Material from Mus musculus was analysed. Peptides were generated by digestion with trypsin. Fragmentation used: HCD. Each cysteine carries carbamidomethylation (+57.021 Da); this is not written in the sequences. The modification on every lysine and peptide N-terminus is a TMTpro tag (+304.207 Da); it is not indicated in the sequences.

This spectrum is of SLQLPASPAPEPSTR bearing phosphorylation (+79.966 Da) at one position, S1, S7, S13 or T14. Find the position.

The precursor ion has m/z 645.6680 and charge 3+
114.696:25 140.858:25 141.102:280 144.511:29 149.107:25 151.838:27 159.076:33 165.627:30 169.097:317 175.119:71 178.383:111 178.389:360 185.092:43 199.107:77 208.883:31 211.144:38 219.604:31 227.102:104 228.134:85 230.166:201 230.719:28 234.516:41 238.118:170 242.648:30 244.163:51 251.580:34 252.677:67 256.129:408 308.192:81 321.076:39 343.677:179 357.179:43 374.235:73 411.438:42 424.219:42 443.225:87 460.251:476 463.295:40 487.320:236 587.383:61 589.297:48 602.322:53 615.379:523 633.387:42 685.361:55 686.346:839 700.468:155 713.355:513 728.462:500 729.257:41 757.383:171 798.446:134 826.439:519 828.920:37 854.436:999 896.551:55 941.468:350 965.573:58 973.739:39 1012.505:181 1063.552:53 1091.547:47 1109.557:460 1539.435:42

S1 fits b3 at 713.355, b4 at 826.439 and y11 at 1109.557; the alternative, S7, fails to. On the basis of y6 at 686.346, b4 at 826.439 and y8 at 854.436, the site that fits is S1, not S13. There is a fit between y6 at 686.346, b4 at 826.439 and y8 at 854.436 and S1, and none between y6 at 686.346, b4 at 826.439 and y8 at 854.436 and T14. The modification is located at S1, i.e. S[+79.9663]LQLPASPAPEPSTR.

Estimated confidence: 99%
Fragment annotation: y1 +R (175.119); y4 +PST (460.251); y5 +E (589.297); y6 +P (686.346); y6^2 (343.677); y7 +A (757.383); y8 +P (854.436); y9 +S (941.468); y10 +A (1012.505); y11 +P (1109.557); b3 +S[+79.9663]LQ (713.355); b4 +L (826.439); y4-NH3 (443.225); y11-H2O (1091.547); b2-H3PO4 (487.320); b3-H3PO4 (615.379); b4-H3PO4 (728.462); b6-H3PO4 (896.551); b7-H2O (1063.552); a3 (685.361); a4 (798.446); PA-CO internal (141.102); AS internal (159.076); PA internal (169.097); SP internal (185.092); PE-CO internal (199.107); LP internal (211.144); PE internal (227.102); PAS-H2O internal (238.118); PAS internal (256.129); PASPA internal (424.219)